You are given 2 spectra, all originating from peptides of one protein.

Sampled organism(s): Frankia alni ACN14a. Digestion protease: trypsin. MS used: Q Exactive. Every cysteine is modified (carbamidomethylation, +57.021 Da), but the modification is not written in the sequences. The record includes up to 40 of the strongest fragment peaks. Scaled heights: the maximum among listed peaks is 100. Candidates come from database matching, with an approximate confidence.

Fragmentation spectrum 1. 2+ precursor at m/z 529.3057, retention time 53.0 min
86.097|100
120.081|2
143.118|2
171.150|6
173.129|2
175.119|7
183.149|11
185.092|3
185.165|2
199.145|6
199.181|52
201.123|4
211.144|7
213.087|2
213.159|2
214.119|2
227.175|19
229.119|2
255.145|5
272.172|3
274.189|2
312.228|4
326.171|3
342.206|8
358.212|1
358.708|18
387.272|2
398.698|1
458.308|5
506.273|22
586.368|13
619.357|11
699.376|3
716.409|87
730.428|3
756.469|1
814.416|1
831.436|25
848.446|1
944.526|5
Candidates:
#1 ILDPLFSPR (99%)
Assignments:
mz,ion
175.119,y1
272.172,y2
506.273,y4
619.357,y5
716.409,y6
358.708,y6^2+
831.436,y7
944.526,y8
227.175,b2
342.206,b3
255.145,y2-NH3
699.376,y6-NH3
814.416,y7-NH3
199.181,a2
183.149,internal PL-CO
185.092,internal SP
201.123,internal LD-CO
211.144,internal PL
213.087,internal DP
229.119,internal LD
326.171,internal LDP
358.212,internal PLF
86.097,immonium L/I
120.081,immonium F

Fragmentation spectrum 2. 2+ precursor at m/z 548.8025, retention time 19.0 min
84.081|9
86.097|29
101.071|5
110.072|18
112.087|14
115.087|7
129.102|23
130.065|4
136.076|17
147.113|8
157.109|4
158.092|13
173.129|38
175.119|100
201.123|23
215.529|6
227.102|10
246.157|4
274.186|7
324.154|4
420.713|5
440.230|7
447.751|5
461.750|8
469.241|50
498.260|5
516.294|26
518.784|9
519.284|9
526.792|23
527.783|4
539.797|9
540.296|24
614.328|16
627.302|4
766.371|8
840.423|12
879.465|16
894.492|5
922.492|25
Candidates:
#1 TVLREWHR (90%)
Assignments:
mz,ion
175.119,y1
498.260,y3
627.302,y4
201.123,b2
922.492,b7
461.750,b7^2+
157.109,y1-H2O
158.092,y1-NH3
766.371,y5-NH3
879.465,y6-NH3
440.230,y6-NH3^2+
173.129,a2
894.492,a7
539.797,precursor-H2O^2+
540.296,precursor-NH3^2+
86.097,immonium L/I
110.072,immonium H
112.087,immonium R-NH3

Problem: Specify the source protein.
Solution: Camphor 5-monooxygenase (P450cam) (FRAAL3826, Q0RJ44).

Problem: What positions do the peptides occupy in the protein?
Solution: ILDPLFSPR (107-115), TVLREWHR (371-378).

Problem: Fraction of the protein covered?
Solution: They cover 4% of the protein, 17 of its 415 residues.